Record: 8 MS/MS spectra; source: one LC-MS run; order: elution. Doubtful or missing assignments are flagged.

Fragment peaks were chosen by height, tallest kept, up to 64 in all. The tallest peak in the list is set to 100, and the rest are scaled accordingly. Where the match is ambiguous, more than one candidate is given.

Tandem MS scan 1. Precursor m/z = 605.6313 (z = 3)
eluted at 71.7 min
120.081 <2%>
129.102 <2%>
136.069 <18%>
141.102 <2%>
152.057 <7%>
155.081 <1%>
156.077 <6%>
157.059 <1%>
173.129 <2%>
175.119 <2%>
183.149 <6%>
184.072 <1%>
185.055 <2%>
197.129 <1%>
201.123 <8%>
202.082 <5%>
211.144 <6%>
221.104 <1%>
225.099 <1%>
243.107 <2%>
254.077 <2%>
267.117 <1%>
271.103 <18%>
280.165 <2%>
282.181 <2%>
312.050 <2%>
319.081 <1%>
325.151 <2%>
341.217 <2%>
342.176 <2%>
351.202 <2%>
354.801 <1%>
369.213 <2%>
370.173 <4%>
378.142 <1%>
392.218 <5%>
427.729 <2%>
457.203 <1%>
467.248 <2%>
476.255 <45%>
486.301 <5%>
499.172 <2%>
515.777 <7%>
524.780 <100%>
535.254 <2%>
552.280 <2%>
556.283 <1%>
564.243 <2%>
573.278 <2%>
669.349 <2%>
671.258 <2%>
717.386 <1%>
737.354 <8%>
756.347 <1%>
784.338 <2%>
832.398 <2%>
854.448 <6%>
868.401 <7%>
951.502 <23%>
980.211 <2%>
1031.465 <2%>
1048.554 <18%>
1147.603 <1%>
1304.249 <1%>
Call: SNS[+79.9663]VSLVPPGSSHTLPR [more likely than not] or SNSVS[+79.9663]LVPPGSSHTLPR [less likely]
Same sequence; the site is what is uncertain.
Organism: Homo sapiens
Interpreted peaks (top candidate):
120.081 <2%> <unassigned>
129.102 <2%> <unassigned>
136.069 <18%> <unassigned>
141.102 <2%> <unassigned>
152.057 <7%> <unassigned>
155.081 <1%> <internal PG>
156.077 <6%> <unassigned>
157.059 <1%> <unassigned>
173.129 <2%> <internal SL-CO>
175.119 <2%> <y1>
183.149 <6%> <internal LP-CO>
184.072 <1%> <b2-H2O>
185.055 <2%> <b2-NH3>
197.129 <1%> <internal VP>
201.123 <8%> <internal SL>
202.082 <5%> <b2>
211.144 <6%> <internal LP>
221.104 <1%> <unassigned>
225.099 <1%> <internal SH>
243.107 <2%> <unassigned>
254.077 <2%> <unassigned>
267.117 <1%> <unassigned>
271.103 <18%> <b3-H3PO4>
280.165 <2%> <unassigned>
282.181 <2%> <unassigned>
312.050 <2%> <unassigned>
319.081 <1%> <unassigned>
325.151 <2%> <unassigned>
341.217 <2%> <unassigned>
342.176 <2%> <unassigned>
351.202 <2%> <internal VPPG>
354.801 <1%> <unassigned>
369.213 <2%> <unassigned>
370.173 <4%> <b4-H3PO4>
378.142 <1%> <unassigned>
392.218 <5%> <unassigned>
427.729 <2%> <y8^2>
457.203 <1%> <b5-H3PO4>
467.248 <2%> <y9-H2O^2>
476.255 <45%> <y9^2>
486.301 <5%> <y4>
499.172 <2%> <unassigned>
515.777 <7%> <y10-H2O^2>
524.780 <100%> <y10^2>
535.254 <2%> <unassigned>
552.280 <2%> <unassigned>
556.283 <1%> <unassigned>
564.243 <2%> <unassigned>
573.278 <2%> <unassigned>
669.349 <2%> <unassigned>
671.258 <2%> <unassigned>
717.386 <1%> <unassigned>
737.354 <8%> <unassigned>
756.347 <1%> <unassigned>
784.338 <2%> <unassigned>
832.398 <2%> <unassigned>
854.448 <6%> <y8>
868.401 <7%> <unassigned>
951.502 <23%> <y9>
980.211 <2%> <unassigned>
1031.465 <2%> <unassigned>
1048.554 <18%> <y10>
1147.603 <1%> <unassigned>
1304.249 <1%> <unassigned>

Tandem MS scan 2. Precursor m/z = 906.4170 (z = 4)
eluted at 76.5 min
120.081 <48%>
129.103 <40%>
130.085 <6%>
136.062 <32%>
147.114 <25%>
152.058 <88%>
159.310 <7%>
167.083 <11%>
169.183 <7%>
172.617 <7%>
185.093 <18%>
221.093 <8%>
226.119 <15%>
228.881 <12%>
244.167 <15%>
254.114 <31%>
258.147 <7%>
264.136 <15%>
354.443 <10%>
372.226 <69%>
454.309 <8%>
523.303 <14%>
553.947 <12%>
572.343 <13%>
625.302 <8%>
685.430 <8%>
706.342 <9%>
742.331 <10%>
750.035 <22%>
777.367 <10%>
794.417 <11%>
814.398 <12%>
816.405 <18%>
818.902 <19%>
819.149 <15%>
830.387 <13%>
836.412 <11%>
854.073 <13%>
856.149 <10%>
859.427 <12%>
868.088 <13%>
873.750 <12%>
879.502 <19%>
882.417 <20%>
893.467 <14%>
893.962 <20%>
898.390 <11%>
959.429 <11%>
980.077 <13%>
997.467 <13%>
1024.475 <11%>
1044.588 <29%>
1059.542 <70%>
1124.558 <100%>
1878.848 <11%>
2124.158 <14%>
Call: SPS[+79.9663]PSKNDSFFTPDSNHNSLSQSTTGHLSLPQK [about even] or S[+79.9663]PSPSKNDSFFTPDSNHNSLSQSTTGHLSLPQK [less likely] or SPSPSKNDS[+79.9663]FFTPDSNHNSLSQSTTGHLSLPQK [less likely]
Same sequence; the site is what is uncertain.
Interpreted peaks (top candidate):
120.081 <48%> <immonium F>
129.103 <40%> <y1-H2O>
130.085 <6%> <y1-NH3>
136.062 <32%> <unassigned>
147.114 <25%> <y1>
152.058 <88%> <unassigned>
159.310 <7%> <unassigned>
167.083 <11%> <b2-H2O>
169.183 <7%> <unassigned>
172.617 <7%> <unassigned>
185.093 <18%> <b2>
221.093 <8%> <unassigned>
226.119 <15%> <unassigned>
228.881 <12%> <unassigned>
244.167 <15%> <unassigned>
254.114 <31%> <b3-H3PO4>
258.147 <7%> <y2-NH3>
264.136 <15%> <unassigned>
354.443 <10%> <unassigned>
372.226 <69%> <y3>
454.309 <8%> <unassigned>
523.303 <14%> <unassigned>
553.947 <12%> <unassigned>
572.343 <13%> <y5>
625.302 <8%> <unassigned>
685.430 <8%> <y6>
706.342 <9%> <unassigned>
742.331 <10%> <unassigned>
750.035 <22%> <y21^3>
777.367 <10%> <unassigned>
794.417 <11%> <unassigned>
814.398 <12%> <unassigned>
816.405 <18%> <unassigned>
818.902 <19%> <unassigned>
819.149 <15%> <unassigned>
830.387 <13%> <unassigned>
836.412 <11%> <unassigned>
854.073 <13%> <unassigned>
856.149 <10%> <unassigned>
859.427 <12%> <unassigned>
868.088 <13%> <unassigned>
873.750 <12%> <unassigned>
879.502 <19%> <y8>
882.417 <20%> <unassigned>
893.467 <14%> <unassigned>
893.962 <20%> <unassigned>
898.390 <11%> <unassigned>
959.429 <11%> <unassigned>
980.077 <13%> <b27^3>
997.467 <13%> <unassigned>
1024.475 <11%> <unassigned>
1044.588 <29%> <unassigned>
1059.542 <70%> <unassigned>
1124.558 <100%> <y21^2>
1878.848 <11%> <unassigned>
2124.158 <14%> <unassigned>

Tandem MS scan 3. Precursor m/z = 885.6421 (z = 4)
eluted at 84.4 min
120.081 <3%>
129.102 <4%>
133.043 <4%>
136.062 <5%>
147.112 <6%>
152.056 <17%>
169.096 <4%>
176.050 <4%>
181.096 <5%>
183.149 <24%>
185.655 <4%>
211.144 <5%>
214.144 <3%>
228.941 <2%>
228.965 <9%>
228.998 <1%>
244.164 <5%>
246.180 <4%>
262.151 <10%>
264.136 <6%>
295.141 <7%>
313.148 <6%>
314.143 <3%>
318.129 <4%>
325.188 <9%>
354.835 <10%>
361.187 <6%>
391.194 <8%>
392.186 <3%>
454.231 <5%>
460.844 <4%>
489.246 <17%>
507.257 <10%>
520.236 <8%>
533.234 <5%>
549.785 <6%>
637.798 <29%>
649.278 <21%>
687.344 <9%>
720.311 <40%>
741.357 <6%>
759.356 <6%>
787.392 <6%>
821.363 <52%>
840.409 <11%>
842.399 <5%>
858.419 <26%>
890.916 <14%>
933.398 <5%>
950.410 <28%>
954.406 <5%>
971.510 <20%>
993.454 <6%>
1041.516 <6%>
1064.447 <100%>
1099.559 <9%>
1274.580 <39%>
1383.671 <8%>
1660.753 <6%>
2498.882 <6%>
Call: APVSSTESVIQSNT[+79.9663]PT[+79.9663]PPPSQPLNETAEEESR [more likely than not] or APVSSTESVIQS[+79.9663]NTPT[+79.9663]PPPSQPLNETAEEESR [less likely]
Same sequence; the site is what is uncertain.
Organism: Homo sapiens
Interpreted peaks (top candidate):
120.081 <3%> <unassigned>
129.102 <4%> <unassigned>
133.043 <4%> <unassigned>
136.062 <5%> <unassigned>
147.112 <6%> <unassigned>
152.056 <17%> <unassigned>
169.096 <4%> <b2>
176.050 <4%> <unassigned>
181.096 <5%> <unassigned>
183.149 <24%> <internal PL-CO>
185.655 <4%> <unassigned>
211.144 <5%> <internal PL>
214.144 <3%> <unassigned>
228.941 <2%> <unassigned>
228.965 <9%> <unassigned>
228.998 <1%> <unassigned>
244.164 <5%> <unassigned>
246.180 <4%> <unassigned>
262.151 <10%> <y2>
264.136 <6%> <unassigned>
295.141 <7%> <internal PSQ-H2O>
313.148 <6%> <internal PSQ>
314.143 <3%> <unassigned>
318.129 <4%> <internal STE>
325.188 <9%> <internal PLN>
354.835 <10%> <unassigned>
361.187 <6%> <unassigned>
391.194 <8%> <y3>
392.186 <3%> <unassigned>
454.231 <5%> <internal PLNE>
460.844 <4%> <unassigned>
489.246 <17%> <unassigned>
507.257 <10%> <internal PPPSQ>
520.236 <8%> <y4>
533.234 <5%> <unassigned>
549.785 <6%> <unassigned>
637.798 <29%> <y11^2>
649.278 <21%> <y5>
687.344 <9%> <unassigned>
720.311 <40%> <y6>
741.357 <6%> <unassigned>
759.356 <6%> <b8>
787.392 <6%> <unassigned>
821.363 <52%> <y7>
840.409 <11%> <b9-H2O>
842.399 <5%> <y15^2>
858.419 <26%> <b9>
890.916 <14%> <y16^2>
933.398 <5%> <unassigned>
950.410 <28%> <y8>
954.406 <5%> <unassigned>
971.510 <20%> <b10>
993.454 <6%> <unassigned>
1041.516 <6%> <unassigned>
1064.447 <100%> <y9>
1099.559 <9%> <b11>
1274.580 <39%> <y11>
1383.671 <8%> <b14-H3PO4>
1660.753 <6%> <unassigned>
2498.882 <6%> <unassigned>

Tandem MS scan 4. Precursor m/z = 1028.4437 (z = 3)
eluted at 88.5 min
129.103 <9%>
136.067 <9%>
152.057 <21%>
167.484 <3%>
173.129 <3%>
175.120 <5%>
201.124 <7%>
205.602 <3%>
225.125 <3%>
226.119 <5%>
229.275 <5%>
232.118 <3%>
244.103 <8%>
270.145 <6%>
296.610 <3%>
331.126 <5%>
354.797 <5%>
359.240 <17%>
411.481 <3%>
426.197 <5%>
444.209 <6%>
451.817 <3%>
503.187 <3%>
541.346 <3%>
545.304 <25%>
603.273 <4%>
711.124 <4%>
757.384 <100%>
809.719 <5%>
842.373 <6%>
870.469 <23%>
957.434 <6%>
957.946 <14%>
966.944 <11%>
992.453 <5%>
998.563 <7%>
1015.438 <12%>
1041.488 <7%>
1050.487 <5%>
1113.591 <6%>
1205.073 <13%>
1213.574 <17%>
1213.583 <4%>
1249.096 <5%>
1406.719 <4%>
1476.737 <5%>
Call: LSSSS[+79.9663]PGATVSPSS[+79.9663]SDAEYDKLPDADLAR [less likely] or LSSSS[+79.9663]PGATVSPS[+79.9663]SSDAEYDKLPDADLAR [less likely] or LSSSS[+79.9663]PGATVSPSSS[+79.9663]DAEYDKLPDADLAR [less likely] or LSSSSPGATVS[+79.9663]PSS[+79.9663]SDAEYDKLPDADLAR [less likely]
Same sequence; the site is what is uncertain.
Interpreted peaks (top candidate):
129.103 <9%> <unassigned>
136.067 <9%> <unassigned>
152.057 <21%> <unassigned>
167.484 <3%> <unassigned>
173.129 <3%> <a2>
175.120 <5%> <y1>
201.124 <7%> <b2>
205.602 <3%> <unassigned>
225.125 <3%> <unassigned>
226.119 <5%> <internal PGA>
229.275 <5%> <unassigned>
232.118 <3%> <unassigned>
244.103 <8%> <unassigned>
270.145 <6%> <b3-H2O>
296.610 <3%> <unassigned>
331.126 <5%> <unassigned>
354.797 <5%> <unassigned>
359.240 <17%> <y3>
411.481 <3%> <unassigned>
426.197 <5%> <unassigned>
444.209 <6%> <b5-H3PO4>
451.817 <3%> <unassigned>
503.187 <3%> <unassigned>
541.346 <3%> <unassigned>
545.304 <25%> <y5>
603.273 <4%> <unassigned>
711.124 <4%> <unassigned>
757.384 <100%> <y7>
809.719 <5%> <unassigned>
842.373 <6%> <unassigned>
870.469 <23%> <y8>
957.434 <6%> <unassigned>
957.946 <14%> <unassigned>
966.944 <11%> <unassigned>
992.453 <5%> <unassigned>
998.563 <7%> <y9>
1015.438 <12%> <y18^2>
1041.488 <7%> <unassigned>
1050.487 <5%> <unassigned>
1113.591 <6%> <y10>
1205.073 <13%> <unassigned>
1213.574 <17%> <unassigned>
1213.583 <4%> <unassigned>
1249.096 <5%> <unassigned>
1406.719 <4%> <unassigned>
1476.737 <5%> <y13>

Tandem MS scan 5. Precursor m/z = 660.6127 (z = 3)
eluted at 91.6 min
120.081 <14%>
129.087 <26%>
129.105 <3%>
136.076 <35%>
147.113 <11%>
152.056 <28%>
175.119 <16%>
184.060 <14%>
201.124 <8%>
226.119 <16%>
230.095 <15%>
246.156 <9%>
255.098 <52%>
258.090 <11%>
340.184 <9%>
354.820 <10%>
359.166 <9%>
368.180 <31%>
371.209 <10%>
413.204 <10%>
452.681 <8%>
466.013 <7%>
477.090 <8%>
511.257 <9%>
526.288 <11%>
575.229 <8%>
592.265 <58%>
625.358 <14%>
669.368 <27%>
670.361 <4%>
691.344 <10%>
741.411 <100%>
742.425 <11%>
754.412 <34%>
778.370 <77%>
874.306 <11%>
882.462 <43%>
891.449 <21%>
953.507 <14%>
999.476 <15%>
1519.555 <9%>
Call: DSSTS[+79.9663]PGDYVLSVSENSR [about even] or DSSTSPGDY[+79.9663]VLSVSENSR [less likely] or DS[+79.9663]STSPGDYVLSVSENSR [less likely] or DSST[+79.9663]SPGDYVLSVSENSR [less likely]
Same sequence; the site is what is uncertain.
Organism: Homo sapiens
Interpreted peaks (top candidate):
120.081 <14%> <unassigned>
129.087 <26%> <unassigned>
129.105 <3%> <unassigned>
136.076 <35%> <immonium Y>
147.113 <11%> <unassigned>
152.056 <28%> <unassigned>
175.119 <16%> <y1>
184.060 <14%> <unassigned>
201.124 <8%> <unassigned>
226.119 <16%> <unassigned>
230.095 <15%> <unassigned>
246.156 <9%> <unassigned>
255.098 <52%> <unassigned>
258.090 <11%> <unassigned>
340.184 <9%> <unassigned>
354.820 <10%> <unassigned>
359.166 <9%> <y3-NH3>
368.180 <31%> <unassigned>
371.209 <10%> <unassigned>
413.204 <10%> <unassigned>
452.681 <8%> <unassigned>
466.013 <7%> <unassigned>
477.090 <8%> <unassigned>
511.257 <9%> <unassigned>
526.288 <11%> <unassigned>
575.229 <8%> <unassigned>
592.265 <58%> <y5>
625.358 <14%> <unassigned>
669.368 <27%> <unassigned>
670.361 <4%> <unassigned>
691.344 <10%> <y6>
741.411 <100%> <unassigned>
742.425 <11%> <unassigned>
754.412 <34%> <unassigned>
778.370 <77%> <y7>
874.306 <11%> <unassigned>
882.462 <43%> <unassigned>
891.449 <21%> <y8>
953.507 <14%> <unassigned>
999.476 <15%> <unassigned>
1519.555 <9%> <unassigned>

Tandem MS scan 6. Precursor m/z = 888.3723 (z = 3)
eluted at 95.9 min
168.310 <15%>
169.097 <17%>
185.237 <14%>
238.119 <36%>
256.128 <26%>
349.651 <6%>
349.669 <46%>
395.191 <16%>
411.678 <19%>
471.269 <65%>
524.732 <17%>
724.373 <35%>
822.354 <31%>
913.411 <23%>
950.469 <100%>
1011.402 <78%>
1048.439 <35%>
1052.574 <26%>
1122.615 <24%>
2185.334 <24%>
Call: SRSAMDS[+79.9663]PVPASMFAPEPSS[+79.9663]PGAAR [less likely] or S[+79.9663]RSAMDSPVPASMFAPEPSS[+79.9663]PGAAR [less likely] or SRS[+79.9663]AMDSPVPASMFAPEPSS[+79.9663]PGAAR [less likely] or SRSAMDS[+79.9663]PVPASMFAPEPS[+79.9663]SPGAAR [less likely]
Same sequence; the site is what is uncertain.
Interpreted peaks (top candidate):
168.310 <15%> <unassigned>
169.097 <17%> <internal PA>
185.237 <14%> <unassigned>
238.119 <36%> <internal PAS-H2O>
256.128 <26%> <internal PAS>
349.651 <6%> <unassigned>
349.669 <46%> <unassigned>
395.191 <16%> <internal APEP>
411.678 <19%> <y8^2>
471.269 <65%> <y5>
524.732 <17%> <y10^2>
724.373 <35%> <y8-H3PO4>
822.354 <31%> <y8>
913.411 <23%> <b9-H3PO4>
950.469 <100%> <y10-H3PO4>
1011.402 <78%> <b9>
1048.439 <35%> <y10>
1052.574 <26%> <unassigned>
1122.615 <24%> <unassigned>
2185.334 <24%> <unassigned>

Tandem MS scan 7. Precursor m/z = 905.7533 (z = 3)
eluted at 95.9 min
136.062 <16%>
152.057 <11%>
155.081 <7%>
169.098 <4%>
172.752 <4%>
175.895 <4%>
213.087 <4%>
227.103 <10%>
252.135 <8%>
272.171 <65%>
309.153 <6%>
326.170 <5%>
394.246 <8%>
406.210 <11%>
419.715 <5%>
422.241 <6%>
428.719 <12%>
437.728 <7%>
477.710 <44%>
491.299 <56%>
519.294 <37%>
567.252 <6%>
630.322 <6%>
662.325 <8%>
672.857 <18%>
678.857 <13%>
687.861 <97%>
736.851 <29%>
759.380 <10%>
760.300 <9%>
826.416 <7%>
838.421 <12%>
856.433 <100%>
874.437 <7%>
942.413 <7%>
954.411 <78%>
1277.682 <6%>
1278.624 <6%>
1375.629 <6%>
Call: ETIQGTGSWGPEPPGPGIPPAYSS[+79.9663]PR [about even] or ETIQGTGSWGPEPPGPGIPPAYS[+79.9663]SPR [less likely]
Same sequence; the site is what is uncertain.
Interpreted peaks (top candidate):
136.062 <16%> <unassigned>
152.057 <11%> <unassigned>
155.081 <7%> <internal GP>
169.098 <4%> <internal PA>
172.752 <4%> <unassigned>
175.895 <4%> <unassigned>
213.087 <4%> <b2-H2O>
227.103 <10%> <internal PE>
252.135 <8%> <internal PPG>
272.171 <65%> <y2>
309.153 <6%> <internal PGPG>
326.170 <5%> <b3-H2O>
394.246 <8%> <unassigned>
406.210 <11%> <internal PPGPG>
419.715 <5%> <unassigned>
422.241 <6%> <internal PGPGI>
428.719 <12%> <y8-H3PO4^2>
437.728 <7%> <unassigned>
477.710 <44%> <y8^2>
491.299 <56%> <unassigned>
519.294 <37%> <internal PPGPGI>
567.252 <6%> <unassigned>
630.322 <6%> <unassigned>
662.325 <8%> <y6-H3PO4>
672.857 <18%> <unassigned>
678.857 <13%> <unassigned>
687.861 <97%> <y14-H3PO4^2>
736.851 <29%> <y14^2>
759.380 <10%> <y7-H3PO4>
760.300 <9%> <y6>
826.416 <7%> <unassigned>
838.421 <12%> <unassigned>
856.433 <100%> <y8-H3PO4>
874.437 <7%> <unassigned>
942.413 <7%> <b9-H2O>
954.411 <78%> <y8>
1277.682 <6%> <y13-H3PO4>
1278.624 <6%> <unassigned>
1375.629 <6%> <y13>

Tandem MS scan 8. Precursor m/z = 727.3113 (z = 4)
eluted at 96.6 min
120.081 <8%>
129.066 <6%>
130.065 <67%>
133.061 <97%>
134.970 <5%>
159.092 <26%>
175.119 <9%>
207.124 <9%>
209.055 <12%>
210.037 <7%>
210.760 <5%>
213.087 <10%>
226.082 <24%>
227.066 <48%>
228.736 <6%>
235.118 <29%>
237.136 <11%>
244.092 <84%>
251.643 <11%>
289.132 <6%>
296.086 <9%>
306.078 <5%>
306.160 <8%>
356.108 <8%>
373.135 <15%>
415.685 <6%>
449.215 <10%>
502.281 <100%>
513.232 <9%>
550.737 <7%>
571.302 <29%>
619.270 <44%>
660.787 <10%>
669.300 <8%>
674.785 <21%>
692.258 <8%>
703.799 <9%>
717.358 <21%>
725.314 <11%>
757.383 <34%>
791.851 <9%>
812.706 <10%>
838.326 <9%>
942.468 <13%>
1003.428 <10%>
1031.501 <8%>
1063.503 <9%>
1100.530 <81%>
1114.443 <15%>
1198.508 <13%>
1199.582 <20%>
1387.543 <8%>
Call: DQEPDVHYDFEPHVSANAWS[+79.9663]PVMR [highly likely]
Formula: C125H177N34O43PS
Backbone bonds with an ion: 6 of 23
Organism: Homo sapiens
Interpreted peaks:
120.081 <8%> <immonium F>
129.066 <6%> <unassigned>
130.065 <67%> <unassigned>
133.061 <97%> <unassigned>
134.970 <5%> <unassigned>
159.092 <26%> <immonium W>
175.119 <9%> <y1>
207.124 <9%> <internal PH-CO>
209.055 <12%> <unassigned>
210.037 <7%> <unassigned>
210.760 <5%> <unassigned>
213.087 <10%> <internal PD>
226.082 <24%> <b2-H2O>
227.066 <48%> <b2-NH3>
228.736 <6%> <unassigned>
235.118 <29%> <internal PH>
237.136 <11%> <internal VH>
244.092 <84%> <b2>
251.643 <11%> <y4^2>
289.132 <6%> <y2-NH3>
296.086 <9%> <unassigned>
306.078 <5%> <unassigned>
306.160 <8%> <y2>
356.108 <8%> <b3-NH3>
373.135 <15%> <b3>
415.685 <6%> <unassigned>
449.215 <10%> <internal PDVH>
502.281 <100%> <y4>
513.232 <9%> <unassigned>
550.737 <7%> <unassigned>
571.302 <29%> <y5-H3PO4>
619.270 <44%> <unassigned>
660.787 <10%> <unassigned>
669.300 <8%> <unassigned>
674.785 <21%> <unassigned>
692.258 <8%> <unassigned>
703.799 <9%> <unassigned>
717.358 <21%> <y13-H3PO4^2>
725.314 <11%> <unassigned>
757.383 <34%> <y6-H3PO4>
791.851 <9%> <unassigned>
812.706 <10%> <unassigned>
838.326 <9%> <y6-NH3>
942.468 <13%> <y8-H3PO4>
1003.428 <10%> <unassigned>
1031.501 <8%> <unassigned>
1063.503 <9%> <unassigned>
1100.530 <81%> <y10-H3PO4>
1114.443 <15%> <unassigned>
1198.508 <13%> <y10>
1199.582 <20%> <unassigned>
1387.543 <8%> <unassigned>

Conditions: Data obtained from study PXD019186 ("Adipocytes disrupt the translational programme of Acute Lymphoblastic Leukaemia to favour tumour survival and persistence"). Species sampled: Homo sapiens. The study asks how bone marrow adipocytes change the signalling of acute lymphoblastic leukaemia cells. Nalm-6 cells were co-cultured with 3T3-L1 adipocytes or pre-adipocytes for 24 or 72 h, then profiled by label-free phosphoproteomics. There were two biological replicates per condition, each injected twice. Sample conditions: strain: Nalm-6; material: leukaemia cells isolated from co-culture; health: acute lymphoblastic leukaemia; medium: RPMI 1640 with 10% FBS; extract: phosphopeptides (TiO2 enrichment). Digested with trypsin. Measurements were performed with Q Exactive as the instrument.